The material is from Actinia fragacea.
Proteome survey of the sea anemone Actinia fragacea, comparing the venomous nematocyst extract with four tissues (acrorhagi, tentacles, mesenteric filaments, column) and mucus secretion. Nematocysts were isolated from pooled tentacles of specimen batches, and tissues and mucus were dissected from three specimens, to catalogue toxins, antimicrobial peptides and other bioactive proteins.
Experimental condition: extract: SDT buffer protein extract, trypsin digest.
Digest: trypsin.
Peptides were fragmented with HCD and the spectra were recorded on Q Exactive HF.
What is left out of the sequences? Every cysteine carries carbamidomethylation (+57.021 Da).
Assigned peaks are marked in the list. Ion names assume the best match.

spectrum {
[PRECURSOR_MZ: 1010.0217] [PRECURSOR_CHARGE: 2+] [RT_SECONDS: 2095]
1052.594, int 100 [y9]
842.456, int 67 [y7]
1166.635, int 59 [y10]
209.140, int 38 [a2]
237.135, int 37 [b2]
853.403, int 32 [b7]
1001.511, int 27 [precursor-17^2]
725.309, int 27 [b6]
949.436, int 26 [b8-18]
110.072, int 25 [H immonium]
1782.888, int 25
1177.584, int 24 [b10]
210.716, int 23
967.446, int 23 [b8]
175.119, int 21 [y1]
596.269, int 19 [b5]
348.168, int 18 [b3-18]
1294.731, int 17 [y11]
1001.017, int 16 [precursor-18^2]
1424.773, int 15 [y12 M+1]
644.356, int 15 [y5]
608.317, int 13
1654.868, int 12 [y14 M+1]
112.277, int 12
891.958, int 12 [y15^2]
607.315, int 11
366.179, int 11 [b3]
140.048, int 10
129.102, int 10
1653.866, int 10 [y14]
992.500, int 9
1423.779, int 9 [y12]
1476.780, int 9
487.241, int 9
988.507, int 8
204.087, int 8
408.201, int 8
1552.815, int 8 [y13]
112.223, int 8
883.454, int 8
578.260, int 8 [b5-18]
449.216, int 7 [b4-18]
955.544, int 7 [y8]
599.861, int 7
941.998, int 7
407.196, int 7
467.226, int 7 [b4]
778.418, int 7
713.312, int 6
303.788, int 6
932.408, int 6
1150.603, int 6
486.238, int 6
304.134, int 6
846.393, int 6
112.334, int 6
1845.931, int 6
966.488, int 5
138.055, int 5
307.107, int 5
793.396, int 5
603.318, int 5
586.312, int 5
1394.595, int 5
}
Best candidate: HVETEEKNPLPTPQMLR
Conf.: 99%
Modified residues: none | Elemental formula: C87H143N25O28S | Mass error: +1.7 ppm | Protein: Microtubule-associated protein futsch-like (LOC116298974, A0A6P8ICI1) | Neutral mass: 2018.029 Da